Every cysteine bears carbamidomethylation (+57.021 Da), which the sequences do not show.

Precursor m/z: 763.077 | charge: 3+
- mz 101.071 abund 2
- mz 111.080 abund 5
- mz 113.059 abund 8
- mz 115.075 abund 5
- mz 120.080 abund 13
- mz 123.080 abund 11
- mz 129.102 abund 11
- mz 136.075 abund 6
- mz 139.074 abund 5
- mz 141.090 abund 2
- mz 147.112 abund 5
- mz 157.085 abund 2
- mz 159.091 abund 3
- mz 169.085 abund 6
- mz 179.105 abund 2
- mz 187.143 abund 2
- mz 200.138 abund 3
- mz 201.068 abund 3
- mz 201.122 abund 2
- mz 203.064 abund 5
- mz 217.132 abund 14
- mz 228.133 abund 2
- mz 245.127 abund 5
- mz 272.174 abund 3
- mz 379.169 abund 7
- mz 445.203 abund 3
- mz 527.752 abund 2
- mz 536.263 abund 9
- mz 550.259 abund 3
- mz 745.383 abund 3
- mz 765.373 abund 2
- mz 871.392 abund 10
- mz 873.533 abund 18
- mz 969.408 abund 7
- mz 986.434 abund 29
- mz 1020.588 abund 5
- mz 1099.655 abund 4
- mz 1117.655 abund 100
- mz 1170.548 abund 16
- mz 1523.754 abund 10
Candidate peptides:
1. WLK[Crotonyl]SCENLAPFSTALQLLK: 30%
Precursor neutral mass: 2286.209 Da
Peak annotations: 1117.655 = y10 | 986.434 = b7 | 873.533 = y8 | 1170.548 = b9 | 217.132 = internal PF-CO | 120.080 = imm F | 129.102 = y1-H2O | 969.408 = b7-NH3 | 245.127 = internal PF | 147.112 = y1 | 1099.655 = y10-H2O | 159.091 = imm W | 272.174 = a2 | 550.259 = b8++ | 200.138 = internal NL-CO | 187.143 = y3++ | 101.071 = imm Q | 228.133 = internal NL

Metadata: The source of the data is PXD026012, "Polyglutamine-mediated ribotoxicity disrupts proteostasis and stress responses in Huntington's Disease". Species in the dataset: Homo sapiens and Mus musculus. The study asks how polyglutamine-expanded huntingtin disrupts translation, leading to ribosome pausing, collisions and eIF5A depletion in Huntington's disease models. Proteomics was done on isolated polysomes, including RNase-digested polysomes, and on detergent-resistant aggregate fractions from HD mouse brain and cultured cells. Polysome or detergent-resistant aggregate proteins precipitated with methanol-chloroform, reduced, alkylated and trypsin digested in urea. Peptides were separated by nanoLC on a C18 EASY-Spray column and analysed by data-dependent MS/MS on a Q Exactive Plus or Orbitrap Elite. The sample: method: HCD, Orbitrap MS/MS peak list (MaxQuant). Enzyme used for proteolysis: trypsin. Fragments with a clear isotope pattern were recalculated as singly charged ions.